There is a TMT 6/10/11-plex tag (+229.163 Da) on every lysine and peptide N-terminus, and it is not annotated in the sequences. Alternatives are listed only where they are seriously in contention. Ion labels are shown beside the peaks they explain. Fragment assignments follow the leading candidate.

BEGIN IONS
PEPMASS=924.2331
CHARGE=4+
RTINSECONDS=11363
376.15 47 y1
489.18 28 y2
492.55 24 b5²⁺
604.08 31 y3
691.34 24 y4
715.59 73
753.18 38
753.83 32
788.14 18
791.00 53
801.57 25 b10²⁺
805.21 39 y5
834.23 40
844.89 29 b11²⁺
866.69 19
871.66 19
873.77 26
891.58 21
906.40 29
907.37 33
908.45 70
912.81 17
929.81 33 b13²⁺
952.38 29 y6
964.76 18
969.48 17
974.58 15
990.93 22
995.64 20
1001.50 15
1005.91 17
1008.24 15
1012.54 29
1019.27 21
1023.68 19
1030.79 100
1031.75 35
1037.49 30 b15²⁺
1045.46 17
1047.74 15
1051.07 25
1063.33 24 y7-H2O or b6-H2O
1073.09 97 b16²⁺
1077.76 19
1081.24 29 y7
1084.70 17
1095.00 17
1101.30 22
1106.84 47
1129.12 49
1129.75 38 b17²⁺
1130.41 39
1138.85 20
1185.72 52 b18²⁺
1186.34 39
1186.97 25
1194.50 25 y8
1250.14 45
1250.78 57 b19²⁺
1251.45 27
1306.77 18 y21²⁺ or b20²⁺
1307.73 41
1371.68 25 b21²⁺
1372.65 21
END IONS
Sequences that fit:
1. PNGEKPDEFESGISQALLELEM[+15.9949]NSDLK: 99%
PTMs: oxidation on M22; Chemical formula: C152[13C]12H264N35[15N]3O55S; Monoisotopic mass: 3692.9064 Da; Bond coverage: 16 of 26; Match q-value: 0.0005

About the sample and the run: Sample source (organism): Homo sapiens. The digest was prepared with trypsin. Mass spectrometer: Orbitrap Fusion Lumos. Fragmentation method: CID. Low-resolution MS/MS; allow 0.5 m/z on fragment masses.